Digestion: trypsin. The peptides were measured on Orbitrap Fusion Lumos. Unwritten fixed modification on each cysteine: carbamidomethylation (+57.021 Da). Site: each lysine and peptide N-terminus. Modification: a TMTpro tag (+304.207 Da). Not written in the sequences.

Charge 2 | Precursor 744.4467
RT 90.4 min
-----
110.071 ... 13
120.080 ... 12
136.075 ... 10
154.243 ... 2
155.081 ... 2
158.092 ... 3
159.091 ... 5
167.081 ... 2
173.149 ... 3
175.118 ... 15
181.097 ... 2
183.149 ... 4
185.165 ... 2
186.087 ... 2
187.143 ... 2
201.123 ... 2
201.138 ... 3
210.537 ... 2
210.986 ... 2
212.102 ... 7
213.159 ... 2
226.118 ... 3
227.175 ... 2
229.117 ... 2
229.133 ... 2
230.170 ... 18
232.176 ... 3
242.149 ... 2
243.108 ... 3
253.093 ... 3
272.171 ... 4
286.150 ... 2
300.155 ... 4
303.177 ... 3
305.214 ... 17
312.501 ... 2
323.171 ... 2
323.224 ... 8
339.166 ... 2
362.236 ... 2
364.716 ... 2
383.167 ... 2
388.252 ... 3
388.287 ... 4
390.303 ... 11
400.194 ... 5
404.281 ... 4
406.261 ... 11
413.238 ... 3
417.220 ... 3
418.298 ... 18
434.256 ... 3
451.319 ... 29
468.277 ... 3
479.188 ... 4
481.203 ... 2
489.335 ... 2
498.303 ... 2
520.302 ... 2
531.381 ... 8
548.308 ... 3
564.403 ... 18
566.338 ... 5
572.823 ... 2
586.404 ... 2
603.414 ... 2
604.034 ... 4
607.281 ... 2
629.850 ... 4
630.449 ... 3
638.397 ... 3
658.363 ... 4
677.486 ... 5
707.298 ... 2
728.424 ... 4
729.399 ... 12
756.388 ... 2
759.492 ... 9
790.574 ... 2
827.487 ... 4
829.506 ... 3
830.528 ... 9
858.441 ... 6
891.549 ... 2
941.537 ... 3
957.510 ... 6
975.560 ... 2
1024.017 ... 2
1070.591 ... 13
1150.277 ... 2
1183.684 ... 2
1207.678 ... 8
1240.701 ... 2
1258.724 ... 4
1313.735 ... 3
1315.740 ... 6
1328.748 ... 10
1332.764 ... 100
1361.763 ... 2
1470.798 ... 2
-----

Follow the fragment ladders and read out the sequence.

The 2+ precursor at m/z 744.4467 corresponds to a neutral mass of 1486.879 Da.

The y ladder begins at 19.018 (water plus a proton) and is read from the C-terminus:
y1 175.118: +156.100 = R
y2 303.177: +128.059 = Q
y3 417.220: +114.043 = N
y5 658.363: +241.143 = possibly L/I + Q
y6 729.399: +71.036 = A
y7 858.441: +129.042 = E
y8 957.510: +99.069 = V
y9 1070.591: +113.081 = L/I
Final y -> MH+: 417.30 = L/I with the terminal +304.21

b fragments, read from the N-terminus, starting with one proton (1.007):
b1 418.298: +417.291 = L/I with the terminal +304.21
b2 531.381: +113.083 = L/I
b3 630.449: +99.068 = V
b4 759.492: +129.043 = E
b5 830.528: +71.036 = A

Putting the steps together: LLVEA<gap 241.143>NQR. This is not a full sequence. L = Leu or Ile.

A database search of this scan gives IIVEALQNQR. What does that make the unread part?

241.143 = LQ (calculated 241.143)
Peptide mass: 1486.879 Da (calculated).

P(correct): 0.99
Marked peaks: y1-NH3+ 158.092, y1+ 175.118, y2-NH3+ 286.150, internal-VEA 300.155, y2+ 303.177, intact tag 305.214, a1+ 390.303, y3-NH3+ 400.194, internal-IVEA 413.238, y3+ 417.220, b1+ 418.298, b2+ 531.381, b3+ 630.449, y5+ 658.363, y6+ 729.399, b4+ 759.492, b5+ 830.528, y7+ 858.441, y8+ 957.510, y9+ 1070.591